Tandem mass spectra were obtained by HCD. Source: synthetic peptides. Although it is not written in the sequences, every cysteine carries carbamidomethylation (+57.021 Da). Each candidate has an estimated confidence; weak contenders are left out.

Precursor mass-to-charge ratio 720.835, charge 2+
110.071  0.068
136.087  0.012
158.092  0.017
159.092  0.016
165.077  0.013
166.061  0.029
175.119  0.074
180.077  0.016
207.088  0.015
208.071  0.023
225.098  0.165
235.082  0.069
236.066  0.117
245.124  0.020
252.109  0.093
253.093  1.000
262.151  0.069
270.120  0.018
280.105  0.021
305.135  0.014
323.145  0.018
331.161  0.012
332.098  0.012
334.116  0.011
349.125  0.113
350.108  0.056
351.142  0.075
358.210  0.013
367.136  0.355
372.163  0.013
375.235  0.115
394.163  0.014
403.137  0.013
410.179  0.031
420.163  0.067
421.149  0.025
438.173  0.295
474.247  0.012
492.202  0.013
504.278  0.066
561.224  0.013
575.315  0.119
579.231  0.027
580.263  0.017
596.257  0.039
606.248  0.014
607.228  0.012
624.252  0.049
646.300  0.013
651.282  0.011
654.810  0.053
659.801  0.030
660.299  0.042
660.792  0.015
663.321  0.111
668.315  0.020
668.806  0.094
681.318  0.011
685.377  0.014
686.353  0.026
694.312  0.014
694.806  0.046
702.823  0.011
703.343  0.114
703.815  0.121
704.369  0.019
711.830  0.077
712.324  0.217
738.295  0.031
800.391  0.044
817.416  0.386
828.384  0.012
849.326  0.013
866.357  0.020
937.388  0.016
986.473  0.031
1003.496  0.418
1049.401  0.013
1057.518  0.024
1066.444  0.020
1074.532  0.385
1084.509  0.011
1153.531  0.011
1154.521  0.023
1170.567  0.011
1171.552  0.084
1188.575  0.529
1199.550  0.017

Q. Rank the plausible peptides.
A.
1. DHNAWNQAELSR: very strong

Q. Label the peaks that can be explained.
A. 253.093 b2 | 1188.575 y10 | 1003.496 y8 | 817.416 y7 | 1074.532 y9 | 367.136 b3 | 438.173 b4 | 712.324 prec-NH3++ | 225.098 a2 | 575.315 y5 | 375.235 y3 | 349.125 b3-H2O | 663.321 y11++ | 252.109 HN internal | 1171.552 y10-NH3 | 711.830 prec-H2O++ | 175.119 y1 | 262.151 y2 | 235.082 b2-H2O | 110.071 Imm-H | 420.163 b4-H2O | 504.278 y4 | 350.108 b3-NH3 | 654.810 y11-NH3++ | 624.252 b5 | 800.391 y7-NH3 | 596.257 a5 | 410.179 a4 | 986.473 y8-NH3 | 738.295 b6 | 686.353 y6-NH3 | 421.149 b4-NH3 | 866.357 b7 | 245.124 y2-NH3 | 323.145 HNA internal | 158.092 y1-NH3 | 159.092 Imm-W | 937.388 b8 | 606.248 b5-H2O | 1049.401 b9-NH3 | 358.210 y3-NH3 | 849.326 b7-NH3 | 607.228 b5-NH3 | 1170.567 y10-H2O

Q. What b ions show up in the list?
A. b2, b3, b4, b5, b6, b7 and b8.